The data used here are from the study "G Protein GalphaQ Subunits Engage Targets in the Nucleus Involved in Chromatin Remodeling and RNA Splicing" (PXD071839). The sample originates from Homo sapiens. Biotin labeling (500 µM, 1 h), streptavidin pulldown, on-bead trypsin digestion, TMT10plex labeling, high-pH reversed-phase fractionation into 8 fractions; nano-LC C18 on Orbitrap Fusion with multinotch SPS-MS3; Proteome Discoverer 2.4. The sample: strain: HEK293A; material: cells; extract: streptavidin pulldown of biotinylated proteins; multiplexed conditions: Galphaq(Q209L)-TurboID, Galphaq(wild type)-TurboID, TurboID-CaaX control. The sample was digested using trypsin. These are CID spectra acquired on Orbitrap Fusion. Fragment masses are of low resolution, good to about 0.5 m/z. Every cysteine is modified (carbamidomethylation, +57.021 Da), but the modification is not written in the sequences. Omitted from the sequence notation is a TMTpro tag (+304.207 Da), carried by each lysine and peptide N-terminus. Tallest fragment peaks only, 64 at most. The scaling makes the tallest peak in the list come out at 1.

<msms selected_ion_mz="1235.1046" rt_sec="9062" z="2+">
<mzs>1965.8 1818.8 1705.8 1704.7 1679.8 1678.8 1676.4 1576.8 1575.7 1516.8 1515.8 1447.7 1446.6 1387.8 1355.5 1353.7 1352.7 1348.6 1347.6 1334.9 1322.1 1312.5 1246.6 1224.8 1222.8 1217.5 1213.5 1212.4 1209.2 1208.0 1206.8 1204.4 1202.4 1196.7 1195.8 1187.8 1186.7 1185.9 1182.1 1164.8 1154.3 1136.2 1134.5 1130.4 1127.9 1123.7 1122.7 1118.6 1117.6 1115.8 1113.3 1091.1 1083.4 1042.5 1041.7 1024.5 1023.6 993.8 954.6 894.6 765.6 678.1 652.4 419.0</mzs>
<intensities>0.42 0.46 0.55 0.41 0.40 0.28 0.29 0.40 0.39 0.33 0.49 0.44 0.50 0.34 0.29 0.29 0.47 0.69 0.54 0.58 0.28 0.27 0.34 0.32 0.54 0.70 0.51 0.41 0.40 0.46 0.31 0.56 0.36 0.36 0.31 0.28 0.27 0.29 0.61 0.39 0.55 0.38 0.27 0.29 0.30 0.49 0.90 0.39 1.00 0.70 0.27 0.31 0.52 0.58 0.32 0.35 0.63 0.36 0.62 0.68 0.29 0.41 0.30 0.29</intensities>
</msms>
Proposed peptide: VTFLEEVTEYYISGDEDR
Estimated confidence: near certain
Elemental formula: C104[13C]7H166N22[15N]2O39 | Monoisotopic mass: 2468.1920 Da | Matched intensity: 38% | From protein: Protein phosphatase 1 regulatory subunit 15B (PPP1R15B, Q5SWA1) | Location: 641-658 | Measured neutral mass: 2468.195 Da | Residues the ladder does not order: V1-F3, I12-R18
Ions assigned: y8+ 954.6, y9+ 1117.6, y10+ 1246.6, y11+ 1347.6, y12+ 1446.6, y13+ 1575.7, y14+ 1704.7, b3+ 652.4, b4+ 765.6, b5+ 894.6, b6+ 1023.6, b7+ 1122.7, b9+ 1352.7, b10+ 1515.8, b11+ 1678.8, b6+ iso1 1024.5, y9+ iso1 1118.6, b7+ iso1 1123.7, b9+ iso1 1353.7, y12+ iso1 1447.7, b10+ iso1 1516.8, y13+ iso1 1576.8